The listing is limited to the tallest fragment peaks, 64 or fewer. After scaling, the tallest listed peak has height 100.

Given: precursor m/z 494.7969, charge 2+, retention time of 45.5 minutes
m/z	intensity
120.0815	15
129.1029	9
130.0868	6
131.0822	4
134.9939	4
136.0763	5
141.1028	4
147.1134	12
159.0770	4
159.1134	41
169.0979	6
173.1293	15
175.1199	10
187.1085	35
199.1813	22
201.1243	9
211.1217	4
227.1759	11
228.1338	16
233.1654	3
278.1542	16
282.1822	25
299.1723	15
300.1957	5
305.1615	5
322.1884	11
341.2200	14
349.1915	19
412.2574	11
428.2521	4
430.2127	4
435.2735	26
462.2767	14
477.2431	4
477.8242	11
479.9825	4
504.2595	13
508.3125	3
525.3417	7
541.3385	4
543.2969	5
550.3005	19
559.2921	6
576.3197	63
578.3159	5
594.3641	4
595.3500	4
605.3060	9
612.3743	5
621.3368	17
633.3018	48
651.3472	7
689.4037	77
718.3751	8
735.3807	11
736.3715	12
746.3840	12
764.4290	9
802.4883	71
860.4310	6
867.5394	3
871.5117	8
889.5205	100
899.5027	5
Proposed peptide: VSLINLAMK 99%
Mods: none | Theoretical neutral mass: 987.5787 Da | Mass error: +0.6 ppm | Intensity explained: 66% | From protein: Vacuolar protein sorting-associated protein 35 (VPS35, Q96QK1) | Location: 352-360 | Stretches of unproven order: none
Explained peaks:
120.0815	15	?
129.1029	9	y1-H2O
130.0868	6	y1-NH3
131.0822	4	?
134.9939	4	?
136.0763	5	?
141.1028	4	?
147.1134	12	y1
159.0770	4	?
159.1134	41	a2
169.0979	6	b2-H2O
173.1293	15	int. SL-CO
175.1199	10	?
187.1085	35	b2
199.1813	22	int. LI-CO
201.1243	9	int. SL
211.1217	4	?
227.1759	11	int. LI
228.1338	16	int. IN
233.1654	3	?
278.1542	16	y2
282.1822	25	b3-H2O
299.1723	15	int. NLA
300.1957	5	b3
305.1615	5	?
322.1884	11	?
341.2200	14	int. LIN
349.1915	19	y3
412.2574	11	int. INLA
428.2521	4	int. SLIN
430.2127	4	int. NLAM
435.2735	26	?
462.2767	14	y4
477.2431	4	?
477.8242	11	?
479.9825	4	?
504.2595	13	?
508.3125	3	?
525.3417	7	?
541.3385	4	?
543.2969	5	?
550.3005	19	?
559.2921	6	y5-NH3
576.3197	63	y5
578.3159	5	?
594.3641	4	?
595.3500	4	?
605.3060	9	?
612.3743	5	?
621.3368	17	?
633.3018	48	?
651.3472	7	?
689.4037	77	y6
718.3751	8	?
735.3807	11	?
736.3715	12	?
746.3840	12	?
764.4290	9	?
802.4883	71	y7
860.4310	6	?
867.5394	3	?
871.5117	8	y8-H2O
889.5205	100	y8
899.5027	5	?

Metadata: The analysed material came from Homo sapiens. Fragmentation method: HCD.